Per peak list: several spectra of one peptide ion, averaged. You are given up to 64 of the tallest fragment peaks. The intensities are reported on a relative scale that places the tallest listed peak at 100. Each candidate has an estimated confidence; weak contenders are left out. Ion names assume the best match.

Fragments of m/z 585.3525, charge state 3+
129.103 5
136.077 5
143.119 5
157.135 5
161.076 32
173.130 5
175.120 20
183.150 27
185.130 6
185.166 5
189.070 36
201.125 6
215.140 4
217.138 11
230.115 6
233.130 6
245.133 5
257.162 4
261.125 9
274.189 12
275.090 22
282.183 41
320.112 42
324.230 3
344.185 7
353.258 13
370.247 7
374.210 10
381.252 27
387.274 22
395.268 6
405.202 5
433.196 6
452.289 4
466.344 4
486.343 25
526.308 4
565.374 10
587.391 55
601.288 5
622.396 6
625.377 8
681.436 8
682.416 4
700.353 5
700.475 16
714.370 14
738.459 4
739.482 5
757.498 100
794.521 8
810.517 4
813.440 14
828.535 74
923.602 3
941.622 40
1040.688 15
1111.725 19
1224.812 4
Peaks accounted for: 157.135 = LA-CO internal, 161.076 = a2, 173.130 = TV-CO internal, 175.120 = y1, 185.130 = LA internal, 189.070 = b2, 201.125 = TV internal, 215.140 = LT internal, 217.138 = ML-CO internal, 245.133 = ML internal, 257.162 = y2-NH3, 274.189 = y2, 282.183 = PLA internal, 320.112 = b3, 324.230 = LPL internal, 370.247 = y3-NH3, 381.252 = PLAV internal, 387.274 = y3, 395.268 = LPLA internal, 405.202 = a4, 433.196 = b4, 486.343 = y4, 565.374 = PLAVLA internal, 587.391 = y5, 700.475 = y6, 714.370 = b7, 739.482 = y7-H2O, 757.498 = y7, 813.440 = b8, 828.535 = y8, 923.602 = y9-H2O, 941.622 = y9, 1040.688 = y10, 1111.725 = y11, 1224.812 = y12
Proposed peptide: GMMLPLAVLAGLTVLVR (99%)
Mods: none; Chemical formula: C80H144N20O19S2

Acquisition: Source organism: Escherichia coli. Frag. method: HCD.